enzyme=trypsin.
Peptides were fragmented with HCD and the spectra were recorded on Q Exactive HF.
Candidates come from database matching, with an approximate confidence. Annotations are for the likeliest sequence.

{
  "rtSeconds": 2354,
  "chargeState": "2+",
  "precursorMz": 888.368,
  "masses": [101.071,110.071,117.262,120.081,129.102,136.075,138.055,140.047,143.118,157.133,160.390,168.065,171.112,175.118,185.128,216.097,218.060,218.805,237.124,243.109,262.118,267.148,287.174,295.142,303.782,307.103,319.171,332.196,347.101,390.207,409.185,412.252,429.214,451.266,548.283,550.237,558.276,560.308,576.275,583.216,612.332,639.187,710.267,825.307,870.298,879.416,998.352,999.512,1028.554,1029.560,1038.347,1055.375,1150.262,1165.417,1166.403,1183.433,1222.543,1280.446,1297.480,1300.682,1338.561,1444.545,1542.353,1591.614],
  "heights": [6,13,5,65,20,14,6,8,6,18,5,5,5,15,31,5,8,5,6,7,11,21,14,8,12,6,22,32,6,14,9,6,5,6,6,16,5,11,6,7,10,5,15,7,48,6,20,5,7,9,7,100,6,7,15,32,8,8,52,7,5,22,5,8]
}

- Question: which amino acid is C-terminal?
  R, arginine.

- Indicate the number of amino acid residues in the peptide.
  15 residues long.

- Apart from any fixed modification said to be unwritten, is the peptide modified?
  Yes, the following: carbamidomethylation on C9, carbamidomethylation on C10 and carbamidomethylation on C11.

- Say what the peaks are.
  175.118 → y1
319.171 → y3
390.207 → y4
550.237 → y5
710.267 → y6
870.298 → y7
998.352 → y8
1055.375 → y9
1183.433 → y10
1297.480 → y11
1444.545 → y12
1591.614 → y13
185.128 → b2
332.196 → b3
1038.347 → y9-NH3
1165.417 → y10-H2O
1166.403 → y10-NH3
583.216 → y10-H2O^2+
1280.446 → y11-NH3
576.275 → b5-NH3
157.133 → a2
216.097 → int AGS
243.109 → int NQ
262.118 → int FN
267.148 → int FF-CO
295.142 → int FF
409.185 → int FFN
101.071 → immonium Q
120.081 → immonium F

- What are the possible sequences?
  ALFFNQGQC(cam)C(cam)C(cam)AGSR
Probability: 99%

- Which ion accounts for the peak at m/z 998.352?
  The m/z 998.352 peak is y8, meaning the last 8 residues (QCCCAGSR), charge 1+.

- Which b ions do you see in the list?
  b2 and b3.

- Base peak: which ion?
  The m/z 1055.375 peak is y9, meaning the last 9 residues (GQCCCAGSR), charge 1+.